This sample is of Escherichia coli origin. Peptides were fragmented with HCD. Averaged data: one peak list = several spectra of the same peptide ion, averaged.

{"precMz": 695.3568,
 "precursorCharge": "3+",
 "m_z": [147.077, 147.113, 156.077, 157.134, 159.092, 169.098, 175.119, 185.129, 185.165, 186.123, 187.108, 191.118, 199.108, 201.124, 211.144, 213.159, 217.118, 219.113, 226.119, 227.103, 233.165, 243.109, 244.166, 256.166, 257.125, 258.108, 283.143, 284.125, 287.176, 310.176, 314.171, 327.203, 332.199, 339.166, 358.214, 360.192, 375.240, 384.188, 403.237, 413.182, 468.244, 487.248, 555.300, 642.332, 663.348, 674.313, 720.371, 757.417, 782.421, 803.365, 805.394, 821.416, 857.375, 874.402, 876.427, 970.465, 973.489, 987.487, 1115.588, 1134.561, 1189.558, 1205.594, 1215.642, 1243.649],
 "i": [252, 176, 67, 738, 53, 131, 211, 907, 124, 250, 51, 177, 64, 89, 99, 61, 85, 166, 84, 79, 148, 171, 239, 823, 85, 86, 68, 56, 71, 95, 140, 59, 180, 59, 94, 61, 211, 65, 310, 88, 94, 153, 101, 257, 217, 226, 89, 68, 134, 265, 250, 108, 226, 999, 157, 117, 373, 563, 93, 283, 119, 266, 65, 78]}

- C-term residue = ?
  R, arginine.

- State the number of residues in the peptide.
  Residue count: 19.

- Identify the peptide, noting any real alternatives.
  AIGKPEWITDPAYSTAHAR
Certainty: almost certain

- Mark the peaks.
  157.134: a2 | 159.092: W immonium | 175.119: y1 | 185.129: b2 | 219.113: y4-17(2+) | 284.125: int(DPA) | 413.182: int(PEW) | 487.248: y9(2+) | 555.300: y5 | 642.332: y6 | 782.421: b7 | 805.394: y7 | 876.427: y8 | 973.489: y9 | 1189.558: y11

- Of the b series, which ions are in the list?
  b2 and b7.

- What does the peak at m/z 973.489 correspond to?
  That peak, m/z 973.489, is y9: the last 9 residues (PAYSTAHAR), charge 1+.